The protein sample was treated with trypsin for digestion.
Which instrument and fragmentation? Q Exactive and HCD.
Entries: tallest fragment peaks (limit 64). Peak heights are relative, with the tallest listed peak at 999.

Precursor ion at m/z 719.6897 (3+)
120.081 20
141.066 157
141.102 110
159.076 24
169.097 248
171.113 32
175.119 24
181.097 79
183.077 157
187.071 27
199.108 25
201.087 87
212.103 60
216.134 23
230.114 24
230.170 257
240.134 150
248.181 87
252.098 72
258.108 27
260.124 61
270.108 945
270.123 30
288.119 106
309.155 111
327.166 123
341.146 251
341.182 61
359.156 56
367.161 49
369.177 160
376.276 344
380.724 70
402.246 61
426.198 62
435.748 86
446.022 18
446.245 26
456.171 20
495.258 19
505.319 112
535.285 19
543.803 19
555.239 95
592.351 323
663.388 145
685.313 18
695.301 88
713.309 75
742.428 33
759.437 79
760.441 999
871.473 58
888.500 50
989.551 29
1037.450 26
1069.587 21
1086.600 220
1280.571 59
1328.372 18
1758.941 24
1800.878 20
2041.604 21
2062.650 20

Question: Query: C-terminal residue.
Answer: Lysine, written K.

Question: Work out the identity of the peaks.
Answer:
* 376.276 = y1 +K[+229.1629]
* 505.319 = y2 +E
* 592.351 = y3 +S
* 663.388 = y4 +A
* 760.441 = y5 +P
* 380.724 = y5²⁺
* 888.500 = y6 +Q
* 989.551 = y7 +T
* 1086.600 = y8 +P
* 543.803 = y8²⁺
* 201.087 = b2 +[+42.0106]-SA
* 288.119 = b3 +S
* 359.156 = b4 +A
* 742.428 = y5-H2O
* 871.473 = y6-NH3
* 435.748 = y6-H2O²⁺
* 535.285 = y8-NH3²⁺
* 183.077 = b2-H2O
* 270.108 = b3-H2O
* 341.146 = b4-H2O
* 260.124 = a3
* 141.066 = internal AS-H2O
* 141.102 = internal AP-CO
* 159.076 = internal AS
* 169.097 = internal AP
* 171.113 = internal TP-CO
* 181.097 = internal TP-H2O
* 187.071 = internal EG
* 199.108 = internal TP
* 212.103 = internal TQ-H2O
* 230.114 = internal TQ
* 240.134 = internal APA
* 258.108 = internal AEG
* 309.155 = internal PTQ-H2O
* 327.166 = internal PTQ
* 369.177 = internal PAAE
* 426.198 = internal PAAEG
* 495.258 = internal PTQPA
* 555.239 = internal PAAEGE
* 230.170 = tag ion

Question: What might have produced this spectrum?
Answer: [+42.0106]-SASAPAAEGEGTPTQPASEK[+229.1629] [99%]

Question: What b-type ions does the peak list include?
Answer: b2, b3 and b4.

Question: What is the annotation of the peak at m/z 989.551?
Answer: The ion at m/z 989.551 is y7, corresponding to the last 7 residues (TQPASEK), charge 1+.

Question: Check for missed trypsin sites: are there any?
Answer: None present.

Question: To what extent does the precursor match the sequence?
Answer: Error +1.7 ppm vs. calculated m/z 719.6885.